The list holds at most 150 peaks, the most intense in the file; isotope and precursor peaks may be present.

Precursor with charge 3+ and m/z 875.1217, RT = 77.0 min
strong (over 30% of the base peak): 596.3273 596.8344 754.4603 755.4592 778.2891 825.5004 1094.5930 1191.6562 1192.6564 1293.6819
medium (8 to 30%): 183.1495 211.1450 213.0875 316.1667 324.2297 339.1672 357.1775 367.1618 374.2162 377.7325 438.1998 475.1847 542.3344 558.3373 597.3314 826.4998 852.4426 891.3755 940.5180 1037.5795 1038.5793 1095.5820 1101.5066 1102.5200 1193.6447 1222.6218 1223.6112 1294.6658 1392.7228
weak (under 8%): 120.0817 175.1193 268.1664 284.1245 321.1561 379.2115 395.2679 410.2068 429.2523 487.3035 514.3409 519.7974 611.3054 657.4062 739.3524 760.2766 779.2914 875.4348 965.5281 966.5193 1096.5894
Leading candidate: AFPLLPDFDTSDLPGPDAPVALAQR
Chance of being right: 99%
Mods: none; Molecular formula: C120H183N29O37; Monoisotopic mass: 2622.3330 Da; Matched intensity: 68%; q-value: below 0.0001; From protein: Succinylglutamate desuccinylase/Aspartoacylase catalytic domain-containing protein (BruAb1_0312, Q57F72); Taxon: Brucella abortus; Precursor neutral mass: 2622.343 Da; Order taken from the database: A1-P3, P6-L13, A23-Q24
Interpreted peaks: y1 +R = 175.1193 | y3 +AQ = 374.2162 | y4 +L = 487.3035 | y5 +A = 558.3373 | y6 +V = 657.4062 | y7 +P = 754.4603 | y7²⁺ = 377.7325 | y8 +A = 825.5004 | y9 +D = 940.5180 | y10 +P = 1037.5795 | y11 +G = 1094.5930 | y12 +P = 1191.6562 | y12²⁺ = 596.3273 | b3 +AFP = 316.1667 | b4 +L = 429.2523 | b5 +L = 542.3344 | a5 = 514.3409 | PL-CO internal = 183.1495 | PL internal = 211.1450 | PD internal = 213.0875 | LPG internal = 268.1664 | PDA internal = 284.1245 | PLL internal = 324.2297 | PGPD internal = 367.1618 | PGPDA internal = 438.1998 | PDFD internal = 475.1847 | immonium F = 120.0817 | y12²⁺ M+1 = 596.8344 | y12²⁺ M+2 = 597.3314 | y7 M+1 = 755.4592 | y8 M+1 = 826.4998 | y10 M+1 = 1038.5793 | y12 M+1 = 1192.6564
Likely interfering peptide: EVQVAQELLQTMGFR [z=2] - b3 = 357.1775 | y3 = 379.2115 | y7 = 852.4426 | y8 = 965.5281 | y10 = 1222.6218

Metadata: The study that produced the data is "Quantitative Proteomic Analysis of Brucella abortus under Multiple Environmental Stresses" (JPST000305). The sample under study is from Brucella abortus. Sample details: strain: 104-M; material: cells. Protease for the digest: trypsin. Data acquired on Q Exactive.